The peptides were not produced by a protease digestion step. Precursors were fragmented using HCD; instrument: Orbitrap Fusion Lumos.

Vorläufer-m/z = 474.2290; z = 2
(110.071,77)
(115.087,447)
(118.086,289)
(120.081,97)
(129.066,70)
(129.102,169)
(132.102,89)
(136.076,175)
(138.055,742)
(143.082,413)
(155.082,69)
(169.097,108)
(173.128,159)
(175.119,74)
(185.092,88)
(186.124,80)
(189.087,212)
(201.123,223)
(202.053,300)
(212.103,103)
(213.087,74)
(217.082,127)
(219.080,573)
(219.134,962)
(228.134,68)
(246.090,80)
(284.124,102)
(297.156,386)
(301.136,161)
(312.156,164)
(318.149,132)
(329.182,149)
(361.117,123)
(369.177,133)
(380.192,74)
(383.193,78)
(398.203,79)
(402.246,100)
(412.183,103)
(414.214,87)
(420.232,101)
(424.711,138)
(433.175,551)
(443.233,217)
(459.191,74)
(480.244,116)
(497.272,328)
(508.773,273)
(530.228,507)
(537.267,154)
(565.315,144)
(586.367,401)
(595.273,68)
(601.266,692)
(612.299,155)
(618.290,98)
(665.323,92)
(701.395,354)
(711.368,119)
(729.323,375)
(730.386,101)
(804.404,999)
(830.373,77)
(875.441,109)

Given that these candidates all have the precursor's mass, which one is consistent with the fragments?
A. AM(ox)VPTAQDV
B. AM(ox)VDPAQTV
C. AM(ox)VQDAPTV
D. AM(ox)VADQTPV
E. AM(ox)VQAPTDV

B - AM(ox)VDPAQTV.

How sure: secure
Annotated peaks: y1 118.086 | y2 219.134 | b2 219.080 | b3 318.149 | b4 433.175 | b5 530.228 | b6 601.266 | b7 729.323 | b8 830.373 | y2-H2O 201.123 | y3-H2O 329.182 | y5-H2O 497.272 | y6-H2O 612.299 | y7-H2O 711.368 | b2-CH4SO 155.082 | b4-CH4SO 369.177 | b6-CH4SO 537.267 | b7-CH4SO 665.323 | internal DPA 284.124 | internal PAQ 297.156 | internal VDP 312.156 | internal VDPA 383.193 | internal PAQT 398.203 | internal DPAQ 412.183 | internal M(ox)VDP 459.191